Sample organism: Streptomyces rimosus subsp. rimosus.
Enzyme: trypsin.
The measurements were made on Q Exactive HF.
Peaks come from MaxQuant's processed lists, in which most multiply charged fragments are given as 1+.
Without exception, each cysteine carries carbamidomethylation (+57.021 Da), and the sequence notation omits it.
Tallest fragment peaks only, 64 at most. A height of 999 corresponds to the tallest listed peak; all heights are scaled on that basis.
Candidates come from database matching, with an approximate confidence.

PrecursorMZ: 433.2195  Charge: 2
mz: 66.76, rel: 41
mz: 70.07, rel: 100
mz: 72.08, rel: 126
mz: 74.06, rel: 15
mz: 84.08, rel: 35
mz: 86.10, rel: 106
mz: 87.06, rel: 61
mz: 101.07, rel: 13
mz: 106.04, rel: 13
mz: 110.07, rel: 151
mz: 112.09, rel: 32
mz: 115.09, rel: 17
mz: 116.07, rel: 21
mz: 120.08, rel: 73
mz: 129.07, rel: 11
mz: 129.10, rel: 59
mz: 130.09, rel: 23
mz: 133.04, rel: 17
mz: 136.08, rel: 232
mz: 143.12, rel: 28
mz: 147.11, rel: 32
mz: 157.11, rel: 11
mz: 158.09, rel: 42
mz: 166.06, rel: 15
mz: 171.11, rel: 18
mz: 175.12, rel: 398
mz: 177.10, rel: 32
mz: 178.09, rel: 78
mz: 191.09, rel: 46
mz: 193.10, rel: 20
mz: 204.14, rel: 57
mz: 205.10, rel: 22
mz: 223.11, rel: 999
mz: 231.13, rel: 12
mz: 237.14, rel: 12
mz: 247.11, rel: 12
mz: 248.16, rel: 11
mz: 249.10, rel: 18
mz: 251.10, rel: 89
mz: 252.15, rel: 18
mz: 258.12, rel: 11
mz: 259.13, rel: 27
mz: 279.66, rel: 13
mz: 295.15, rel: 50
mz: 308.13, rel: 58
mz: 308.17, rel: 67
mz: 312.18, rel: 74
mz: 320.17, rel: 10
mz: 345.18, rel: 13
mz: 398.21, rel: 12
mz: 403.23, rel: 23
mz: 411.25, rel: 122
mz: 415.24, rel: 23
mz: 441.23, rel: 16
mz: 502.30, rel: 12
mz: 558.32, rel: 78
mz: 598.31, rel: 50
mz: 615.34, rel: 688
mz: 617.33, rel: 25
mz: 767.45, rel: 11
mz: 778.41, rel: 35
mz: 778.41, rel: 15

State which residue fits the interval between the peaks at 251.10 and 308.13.
The gap comes to 57.03. The residue that fits is glycine (G), residue mass 57.02.

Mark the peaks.
m/z 72.08: Imm-V
m/z 110.07: Imm-H
m/z 112.09: Imm-R-17
m/z 120.08: Imm-F
m/z 136.08: Imm-Y
m/z 157.11: y1-18
m/z 158.09: y1-17
m/z 175.12: y1
m/z 177.10: internal GF-28
m/z 205.10: internal GF
m/z 223.11: a2
m/z 237.14: internal VH
m/z 251.10: b2
m/z 279.66: y4^2
m/z 295.15: y2-17
m/z 308.13: b3
m/z 308.17: y5^2
m/z 312.18: y2
m/z 411.25: y3
m/z 441.23: internal GFVH
m/z 558.32: y4
m/z 598.31: y5-17
m/z 615.34: y5
m/z 778.41: y6

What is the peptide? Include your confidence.
SYGFVHR
Assignment confidence: 99%